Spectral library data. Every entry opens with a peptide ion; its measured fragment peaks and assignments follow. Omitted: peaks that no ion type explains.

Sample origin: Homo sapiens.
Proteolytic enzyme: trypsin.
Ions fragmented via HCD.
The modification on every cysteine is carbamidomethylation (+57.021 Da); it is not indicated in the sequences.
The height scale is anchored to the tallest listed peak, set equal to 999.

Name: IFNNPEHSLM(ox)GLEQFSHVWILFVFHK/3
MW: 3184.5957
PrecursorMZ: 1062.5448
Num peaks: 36
110.071 919 imm(H)
120.081 393 imm(F)
233.164 291 a2+
261.159 259 b2+
266.160 428 y2-H2O+
284.171 696 y2+
285.134 340 int. FH
375.201 186 b3+
431.239 541 y3+
489.245 190 b4+
530.308 235 y4+
677.376 312 y5+
790.459 325 y6+
852.396 201 b7+
903.544 246 y7+
939.427 152 b8+
990.458 209 b17-H2O++
999.463 283 b17++
1041.204 533 precursor-CH4SO+++
1048.997 384 b18++
1056.537 161 precursor-H2O+++
1056.867 465 precursor-NH3+++
1089.621 999 y8+
1142.037 203 b19++
1167.597 185 y19++
1188.692 385 y9+
1198.580 314 b20++
1199.564 302 b10+
1255.126 310 b21++
1325.748 174 y10+
1328.656 234 b22++
1349.187 208 y22++
1369.663 167 b12+
1378.187 160 b23++
1378.685 348 b23++ isotope
1412.779 174 y11+
P(correct): 0.90